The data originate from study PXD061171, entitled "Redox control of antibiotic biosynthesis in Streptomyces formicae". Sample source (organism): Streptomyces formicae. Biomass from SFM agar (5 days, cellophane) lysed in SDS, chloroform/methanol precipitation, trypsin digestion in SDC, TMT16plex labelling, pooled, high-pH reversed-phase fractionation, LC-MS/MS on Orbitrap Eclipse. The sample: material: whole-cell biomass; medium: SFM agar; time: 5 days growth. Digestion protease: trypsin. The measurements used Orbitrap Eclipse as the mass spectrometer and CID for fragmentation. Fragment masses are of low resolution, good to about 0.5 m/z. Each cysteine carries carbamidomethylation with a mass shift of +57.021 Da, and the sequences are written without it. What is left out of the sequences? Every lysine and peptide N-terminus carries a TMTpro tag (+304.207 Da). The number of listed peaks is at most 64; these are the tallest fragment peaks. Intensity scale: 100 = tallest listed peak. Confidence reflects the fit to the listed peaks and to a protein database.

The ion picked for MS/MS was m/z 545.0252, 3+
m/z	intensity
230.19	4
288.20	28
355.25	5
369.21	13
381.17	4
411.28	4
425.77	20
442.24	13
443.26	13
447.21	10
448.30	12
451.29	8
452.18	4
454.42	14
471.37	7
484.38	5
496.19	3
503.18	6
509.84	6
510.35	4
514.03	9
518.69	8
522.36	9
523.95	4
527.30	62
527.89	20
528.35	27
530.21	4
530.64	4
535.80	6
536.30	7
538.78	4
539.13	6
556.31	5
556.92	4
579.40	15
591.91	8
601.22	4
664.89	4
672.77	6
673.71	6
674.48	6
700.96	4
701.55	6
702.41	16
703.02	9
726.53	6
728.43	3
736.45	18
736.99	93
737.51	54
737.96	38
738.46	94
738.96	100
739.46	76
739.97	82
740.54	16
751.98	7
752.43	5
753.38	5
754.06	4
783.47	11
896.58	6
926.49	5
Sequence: KLGFGAK
Confidence: almost certain
Modified residues: only the fixed ones
Chemical formula: C58[13C]21H132N12[15N]6O17
Theoretical neutral mass: 1632.0544 Da
Precursor mass error: -0.4 ppm
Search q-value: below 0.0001
Species: Streptomyces formicae
Observed mass: 1632.054 Da
Marked peaks:
| m/z | ion |
|---|---|
| 369.21 | b1 2+ |
| 425.77 | b2 2+ |
| 451.29 | y1 |
| 452.18 | y1 isotope |
| 454.42 | b3 2+ |
| 522.36 | y2 |
| 527.89 | b4 2+ |
| 579.40 | y3 |
| 591.91 | b6 2+ |
| 726.53 | y4 |
| 737.51 | b1 |
| 783.47 | y5 |
| 896.58 | y6 |